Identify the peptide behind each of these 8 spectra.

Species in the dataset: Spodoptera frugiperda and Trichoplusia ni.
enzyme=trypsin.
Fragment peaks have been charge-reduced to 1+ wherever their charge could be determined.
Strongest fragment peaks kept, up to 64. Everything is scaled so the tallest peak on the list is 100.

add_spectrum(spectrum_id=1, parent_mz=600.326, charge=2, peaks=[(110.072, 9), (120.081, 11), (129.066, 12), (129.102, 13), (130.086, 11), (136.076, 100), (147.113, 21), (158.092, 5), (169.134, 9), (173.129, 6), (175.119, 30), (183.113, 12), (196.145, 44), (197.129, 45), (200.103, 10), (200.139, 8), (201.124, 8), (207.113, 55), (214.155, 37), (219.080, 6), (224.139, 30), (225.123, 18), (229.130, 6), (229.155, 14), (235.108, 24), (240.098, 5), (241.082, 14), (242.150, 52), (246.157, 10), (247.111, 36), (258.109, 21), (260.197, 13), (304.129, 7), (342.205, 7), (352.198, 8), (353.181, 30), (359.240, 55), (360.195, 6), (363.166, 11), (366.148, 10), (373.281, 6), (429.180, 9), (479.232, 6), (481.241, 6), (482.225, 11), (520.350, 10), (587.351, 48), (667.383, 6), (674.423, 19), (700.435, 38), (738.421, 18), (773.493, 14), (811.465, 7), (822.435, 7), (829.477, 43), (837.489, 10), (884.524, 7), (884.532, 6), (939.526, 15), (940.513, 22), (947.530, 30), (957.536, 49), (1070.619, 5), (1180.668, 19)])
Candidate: YAQVAM(ox)FLLK
Reliability: firm
Matched peaks: 147.113 (y1+), 260.197 (y2+), 373.281 (y3+), 520.350 (y4+), 667.383 (y5+), 738.421 (y6+), 837.489 (y7+), 235.108 (b2+), 363.166 (b3+), 129.102 (y1-H2O+), 130.086 (y1-NH3+), 674.423 (y6-CH4SO+), 773.493 (y7-CH4SO+), 207.113 (a2+), 366.148 (int AM(ox)F), 479.232 (int AM(ox)FL), 120.081 (Imm-F), 136.076 (Imm-Y)

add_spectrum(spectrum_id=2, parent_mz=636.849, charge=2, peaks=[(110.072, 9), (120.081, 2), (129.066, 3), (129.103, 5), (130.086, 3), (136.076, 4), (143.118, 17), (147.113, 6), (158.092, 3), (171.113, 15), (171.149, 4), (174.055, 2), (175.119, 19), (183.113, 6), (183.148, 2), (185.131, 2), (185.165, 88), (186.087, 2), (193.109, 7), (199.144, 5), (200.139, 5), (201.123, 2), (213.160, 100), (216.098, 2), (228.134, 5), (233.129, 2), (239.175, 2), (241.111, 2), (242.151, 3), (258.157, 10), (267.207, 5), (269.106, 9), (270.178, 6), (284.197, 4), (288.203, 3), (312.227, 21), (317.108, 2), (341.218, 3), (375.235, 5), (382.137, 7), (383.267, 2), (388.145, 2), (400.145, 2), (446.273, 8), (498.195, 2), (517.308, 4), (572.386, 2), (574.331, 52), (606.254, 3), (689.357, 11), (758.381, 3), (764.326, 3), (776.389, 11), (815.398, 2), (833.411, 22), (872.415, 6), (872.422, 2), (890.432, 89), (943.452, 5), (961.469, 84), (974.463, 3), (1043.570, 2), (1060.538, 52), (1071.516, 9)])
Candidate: LVVAGGSDGAASLR
Reliability: firm
Matched peaks: 175.119 (y1+), 288.203 (y2+), 375.235 (y3+), 446.273 (y4+), 517.308 (y5+), 574.331 (y6+), 689.357 (y7+), 776.389 (y8+), 833.411 (y9+), 890.432 (y10+), 961.469 (y11+), 1060.538 (y12+), 213.160 (b2+), 312.227 (b3+), 383.267 (b4+), 158.092 (y1-NH3+), 758.381 (y8-H2O+), 815.398 (y9-H2O+), 872.422 (y10-H2O+), 943.452 (y11-H2O+), 185.165 (a2+), 129.066 (int AG), 143.118 (int VA-CO), 171.113 (int VA), 171.149 (int VV-CO), 183.113 (int SL-H2O), 186.087 (int AGG), 199.144 (int VV), 201.123 (int SL), 228.134 (int VAG), 317.108 (int GGSD)

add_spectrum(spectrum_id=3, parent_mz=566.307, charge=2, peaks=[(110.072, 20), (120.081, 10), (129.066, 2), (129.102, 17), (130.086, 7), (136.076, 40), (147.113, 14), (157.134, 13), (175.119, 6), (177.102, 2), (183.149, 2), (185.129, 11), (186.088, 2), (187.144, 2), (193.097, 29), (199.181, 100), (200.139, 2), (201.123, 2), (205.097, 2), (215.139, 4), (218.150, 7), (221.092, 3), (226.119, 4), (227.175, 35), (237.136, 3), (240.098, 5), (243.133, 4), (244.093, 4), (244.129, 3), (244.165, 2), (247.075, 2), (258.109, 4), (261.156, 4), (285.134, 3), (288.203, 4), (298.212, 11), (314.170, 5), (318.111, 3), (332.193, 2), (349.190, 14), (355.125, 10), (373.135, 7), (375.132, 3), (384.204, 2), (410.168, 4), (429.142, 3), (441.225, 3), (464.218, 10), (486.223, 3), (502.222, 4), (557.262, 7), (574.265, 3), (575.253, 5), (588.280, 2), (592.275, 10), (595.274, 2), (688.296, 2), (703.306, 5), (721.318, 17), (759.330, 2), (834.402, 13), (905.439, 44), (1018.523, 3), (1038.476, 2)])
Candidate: LIALEQDMAK
Reliability: firm
Matched peaks: 147.113 (y1+), 218.150 (y2+), 349.190 (y3+), 464.218 (y4+), 592.275 (y5+), 721.318 (y6+), 834.402 (y7+), 905.439 (y8+), 1018.523 (y9+), 227.175 (b2+), 298.212 (b3+), 129.102 (y1-H2O+), 130.086 (y1-NH3+), 200.139 (y2-H2O+), 201.123 (y2-NH3+), 574.265 (y5-H2O+), 575.253 (y5-NH3+), 703.306 (y6-H2O+), 199.181 (a2+), 157.134 (int IA-CO), 185.129 (int IA), 215.139 (int LE-CO), 240.098 (int EQ-H2O), 243.133 (int LE), 244.093 (int QD), 247.075 (int DM), 258.109 (int EQ), 314.170 (int ALE), 318.111 (int DMA), 355.125 (int EQD-H2O), 373.135 (int EQD), 375.132 (int QDM), 486.223 (int LEQD)

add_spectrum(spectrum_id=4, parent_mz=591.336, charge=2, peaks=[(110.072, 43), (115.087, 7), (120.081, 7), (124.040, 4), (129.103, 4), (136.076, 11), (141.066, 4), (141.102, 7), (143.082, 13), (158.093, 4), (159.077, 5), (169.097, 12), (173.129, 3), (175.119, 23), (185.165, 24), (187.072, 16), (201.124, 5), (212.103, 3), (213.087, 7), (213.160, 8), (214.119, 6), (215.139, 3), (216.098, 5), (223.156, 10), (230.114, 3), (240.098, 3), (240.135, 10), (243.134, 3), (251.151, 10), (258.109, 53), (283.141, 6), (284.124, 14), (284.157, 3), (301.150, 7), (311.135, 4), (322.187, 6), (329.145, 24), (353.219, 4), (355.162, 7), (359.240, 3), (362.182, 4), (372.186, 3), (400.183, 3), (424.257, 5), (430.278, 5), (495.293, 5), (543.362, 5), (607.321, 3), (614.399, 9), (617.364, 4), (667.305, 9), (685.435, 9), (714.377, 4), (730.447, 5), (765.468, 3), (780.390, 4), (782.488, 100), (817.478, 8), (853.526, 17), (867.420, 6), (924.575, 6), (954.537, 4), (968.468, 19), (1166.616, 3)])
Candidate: ADAAAPAALAALR
Reliability: firm
Matched peaks: 175.119 (y1+), 359.240 (y3+), 430.278 (y4+), 543.362 (y5+), 614.399 (y6+), 685.435 (y7+), 782.488 (y8+), 853.526 (y9+), 187.072 (b2+), 258.109 (b3+), 329.145 (b4+), 400.183 (b5+), 158.093 (y1-NH3+), 765.468 (y8-NH3+), 240.098 (b3-H2O+), 311.135 (b4-H2O+), 159.077 (a2+), 230.114 (a3+), 301.150 (a4+), 372.186 (a5+), 115.087 (int AA-CO), 141.102 (int AP-CO), 143.082 (int AA), 169.097 (int AP), 214.119 (int AAA), 240.135 (int AAP), 353.219 (int PAAL), 424.257 (int PAALA), 495.293 (int PAALAA)

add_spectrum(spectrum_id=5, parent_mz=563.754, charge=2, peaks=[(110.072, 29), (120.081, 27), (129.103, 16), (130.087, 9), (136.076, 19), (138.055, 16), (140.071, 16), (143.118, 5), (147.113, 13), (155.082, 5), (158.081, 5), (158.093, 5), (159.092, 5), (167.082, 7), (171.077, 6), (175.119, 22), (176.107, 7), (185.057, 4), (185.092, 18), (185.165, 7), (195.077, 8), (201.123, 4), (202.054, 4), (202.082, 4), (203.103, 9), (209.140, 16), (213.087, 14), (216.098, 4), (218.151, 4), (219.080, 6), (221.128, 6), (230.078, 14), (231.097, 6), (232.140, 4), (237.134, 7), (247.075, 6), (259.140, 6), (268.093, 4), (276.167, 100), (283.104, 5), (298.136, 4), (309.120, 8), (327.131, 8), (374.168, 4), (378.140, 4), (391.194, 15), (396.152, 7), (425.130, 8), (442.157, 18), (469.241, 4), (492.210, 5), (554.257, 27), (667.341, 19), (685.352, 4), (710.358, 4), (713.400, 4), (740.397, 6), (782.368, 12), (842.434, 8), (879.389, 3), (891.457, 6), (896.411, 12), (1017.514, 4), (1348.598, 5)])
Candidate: ETNDLYDTR
Reliability: firm
Matched peaks: 175.119 (y1+), 276.167 (y2+), 391.194 (y3+), 554.257 (y4+), 667.341 (y5+), 782.368 (y6+), 896.411 (y7+), 231.097 (b2+), 158.093 (y1-NH3+), 259.140 (y2-NH3+), 374.168 (y3-NH3+), 879.389 (y7-NH3+), 213.087 (b2-H2O+), 327.131 (b3-H2O+), 442.157 (b4-H2O+), 203.103 (a2+), 202.082 (int ND-CO), 216.098 (int TN), 230.078 (int ND), 136.076 (Imm-Y)

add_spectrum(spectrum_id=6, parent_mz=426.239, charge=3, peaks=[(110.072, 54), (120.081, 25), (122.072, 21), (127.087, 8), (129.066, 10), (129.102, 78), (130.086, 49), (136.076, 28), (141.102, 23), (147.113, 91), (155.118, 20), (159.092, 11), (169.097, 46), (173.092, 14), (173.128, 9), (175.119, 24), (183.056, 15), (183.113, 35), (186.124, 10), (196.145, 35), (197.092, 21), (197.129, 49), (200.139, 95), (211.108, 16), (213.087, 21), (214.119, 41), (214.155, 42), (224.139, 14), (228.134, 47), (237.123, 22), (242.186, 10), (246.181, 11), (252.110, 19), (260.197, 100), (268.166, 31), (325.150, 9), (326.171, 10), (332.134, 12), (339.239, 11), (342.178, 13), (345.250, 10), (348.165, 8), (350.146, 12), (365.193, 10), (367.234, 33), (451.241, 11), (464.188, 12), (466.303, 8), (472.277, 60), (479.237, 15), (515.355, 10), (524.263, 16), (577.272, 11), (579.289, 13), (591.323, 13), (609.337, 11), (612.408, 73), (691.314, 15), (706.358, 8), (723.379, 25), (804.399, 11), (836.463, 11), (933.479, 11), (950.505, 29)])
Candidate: VNININHPDIK
Reliability: firm
Matched peaks: 147.113 (y1+), 260.197 (y2+), 472.277 (y4+), 609.337 (y5+), 723.379 (y6+), 836.463 (y7+), 950.505 (y8+), 214.119 (b2+), 129.102 (y1-H2O+), 130.086 (y1-NH3+), 242.186 (y2-H2O+), 591.323 (y5-H2O+), 706.358 (y6-NH3+), 933.479 (y8-NH3+), 197.092 (b2-NH3+), 186.124 (a2+), 326.171 (int PDI), 342.178 (int NIN), 350.146 (int HPD), 365.193 (int INH), 464.188 (int NHPD), 479.237 (int NINH), 110.072 (Imm-H)

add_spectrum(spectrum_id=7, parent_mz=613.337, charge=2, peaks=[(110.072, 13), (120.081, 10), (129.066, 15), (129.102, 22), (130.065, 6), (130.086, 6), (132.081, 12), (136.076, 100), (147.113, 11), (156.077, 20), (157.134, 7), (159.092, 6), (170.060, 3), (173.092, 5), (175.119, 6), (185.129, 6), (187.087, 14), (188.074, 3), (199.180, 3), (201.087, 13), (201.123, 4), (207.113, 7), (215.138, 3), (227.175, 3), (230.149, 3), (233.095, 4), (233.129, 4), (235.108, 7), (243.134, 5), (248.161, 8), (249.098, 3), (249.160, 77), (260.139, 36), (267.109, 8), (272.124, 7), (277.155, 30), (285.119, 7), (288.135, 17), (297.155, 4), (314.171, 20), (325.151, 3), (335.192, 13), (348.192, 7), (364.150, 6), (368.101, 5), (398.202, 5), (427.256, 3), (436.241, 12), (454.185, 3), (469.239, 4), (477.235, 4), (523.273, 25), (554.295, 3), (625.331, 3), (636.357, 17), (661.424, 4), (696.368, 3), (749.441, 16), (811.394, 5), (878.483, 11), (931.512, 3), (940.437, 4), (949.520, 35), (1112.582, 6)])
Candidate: LYAELLSTSTK
Reliability: firm
Matched peaks: 147.113 (y1+), 248.161 (y2+), 335.192 (y3+), 436.241 (y4+), 523.273 (y5+), 636.357 (y6+), 749.441 (y7+), 878.483 (y8+), 949.520 (y9+), 1112.582 (y10+), 277.155 (b2+), 348.192 (b3+), 477.235 (b4+), 129.102 (y1-H2O+), 130.086 (y1-NH3+), 230.149 (y2-H2O+), 931.512 (y9-H2O+), 249.160 (a2+), 173.092 (int AE-CO), 199.180 (int LL-CO), 201.087 (int AE), 201.123 (int LS), 207.113 (int YA-CO), 215.138 (int EL-CO), 227.175 (int LL), 235.108 (int YA), 243.134 (int EL), 314.171 (int AEL), 364.150 (int YAE), 427.256 (int AELL), 136.076 (Imm-Y)

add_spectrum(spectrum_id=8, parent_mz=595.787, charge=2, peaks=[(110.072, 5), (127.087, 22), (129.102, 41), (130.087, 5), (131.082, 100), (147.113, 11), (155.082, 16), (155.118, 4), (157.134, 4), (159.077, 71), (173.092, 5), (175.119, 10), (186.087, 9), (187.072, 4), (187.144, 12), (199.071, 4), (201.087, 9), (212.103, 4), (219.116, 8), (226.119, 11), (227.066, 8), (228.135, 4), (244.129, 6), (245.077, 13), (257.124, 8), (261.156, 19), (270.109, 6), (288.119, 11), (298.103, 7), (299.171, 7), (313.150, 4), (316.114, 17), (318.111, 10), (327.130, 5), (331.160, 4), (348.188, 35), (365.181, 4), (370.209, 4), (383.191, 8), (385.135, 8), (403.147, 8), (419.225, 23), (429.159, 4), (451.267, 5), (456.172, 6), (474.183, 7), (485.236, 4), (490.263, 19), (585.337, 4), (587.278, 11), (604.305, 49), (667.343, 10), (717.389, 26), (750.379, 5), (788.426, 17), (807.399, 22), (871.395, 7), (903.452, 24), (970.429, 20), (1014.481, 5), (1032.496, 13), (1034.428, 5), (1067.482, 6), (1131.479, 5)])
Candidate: SAEDAINAASNK
Reliability: firm
Matched peaks: 147.113 (y1+), 261.156 (y2+), 348.188 (y3+), 419.225 (y4+), 490.263 (y5+), 604.305 (y6+), 717.389 (y7+), 788.426 (y8+), 903.452 (y9+), 1032.496 (y10+), 159.077 (b2+), 288.119 (b3+), 403.147 (b4+), 474.183 (b5+), 129.102 (y1-H2O+), 130.087 (y1-NH3+), 244.129 (y2-NH3+), 331.160 (y3-NH3+), 1014.481 (y10-H2O+), 270.109 (b3-H2O+), 385.135 (b4-H2O+), 456.172 (b5-H2O+), 131.082 (a2+), 173.092 (int AE-CO), 186.087 (int NA), 187.072 (int DA), 201.087 (int AE), 227.066 (int ED-H2O), 228.135 (int IN), 245.077 (int ED), 257.124 (int NAA), 298.103 (int AED-H2O), 299.171 (int AIN), 316.114 (int AED), 370.209 (int AINA)